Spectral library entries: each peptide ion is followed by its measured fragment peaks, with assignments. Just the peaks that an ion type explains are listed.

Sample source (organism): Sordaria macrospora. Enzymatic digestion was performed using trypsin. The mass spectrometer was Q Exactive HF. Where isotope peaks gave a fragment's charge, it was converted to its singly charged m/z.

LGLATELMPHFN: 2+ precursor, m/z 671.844
110.072	111	H immonium
120.081	156	F immonium
143.118	106	a(2)
171.113	220	b(2)
242.151	125	internal-GLA
280.130	92	y(2)
284.197	373	b(3)
327.240	67	a(4)
344.183	56	internal-TEL
355.235	53	b(4)
382.188	147	internal-PHF
417.188	290	y(3)
497.212	115	y(4)-NH3
514.241	999	y(4)
645.282	147	y(5)
758.368	130	y(6)
869.398	52	y(7)-H2O
887.409	86	y(7)
988.458	196	y(8)
1041.478	110	y(9)-H2O
1059.494	120	y(9)
Certainty: confident, 99%

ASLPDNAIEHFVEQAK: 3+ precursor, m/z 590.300
129.103	90	y(1)-H2O
130.087	59	y(1)-NH3
131.082	40	a(2)
141.066	33	b(2)-H2O
147.113	85	y(1)
159.077	88	b(2)
185.093	44	internal-PD-CO
186.088	23	internal-NA
201.123	36	y(2)-NH3
213.087	88	internal-PD
218.150	74	y(2)
229.119	23	internal-VE
254.150	166	b(3)-H2O
301.113	45	internal-DNA
327.130	171	internal-PDN
328.198	33	y(3)-H2O
329.180	38	y(3)-NH3
398.168	187	internal-PDNA
457.237	29	y(4)-H2O
466.230	27	b(5)-H2O
475.250	87	y(4)
511.253	48	internal-PDNAI
513.249	23	internal-EHFV
574.320	123	y(5)
640.299	42	internal-PDNAIE
721.390	155	y(6)
858.448	206	y(7)
969.472	47	y(8)-H2O
987.492	235	y(8)
1100.576	115	y(9)
1171.602	68	y(10)
1285.654	226	y(11)
1400.682	224	y(12)
1479.725	69	y(13)-H2O
1480.702	41	y(13)-NH3
1497.735	999	y(13)
Certainty: confident, 99%

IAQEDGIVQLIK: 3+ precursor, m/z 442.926
101.072	128	Q immonium
129.103	159	y(1)-H2O
130.087	178	y(1)-NH3
147.113	396	y(1)
157.134	234	a(2)
185.129	163	b(2)
187.145	60	y(3) 2+
199.181	105	internal-LI-CO
200.103	150	internal-AQ
227.177	48	internal-LI
228.135	454	internal-VQ
258.109	97	internal-QE
260.198	281	y(2)
286.141	80	internal-DGI
302.099	53	internal-EDG
313.187	90	b(3)
329.147	76	internal-AQE
341.219	452	internal-IVQ
355.233	90	internal-QLI
373.136	43	internal-QED
373.282	311	y(3)
415.183	64	internal-EDGI
454.303	72	internal-IVQL
483.330	122	y(4)-H2O
484.314	303	y(4)-NH3
501.340	332	y(4)
586.282	80	a(6)
597.257	51	b(6)-NH3
600.409	999	y(5)
614.277	167	b(6)
Certainty: confident, 99%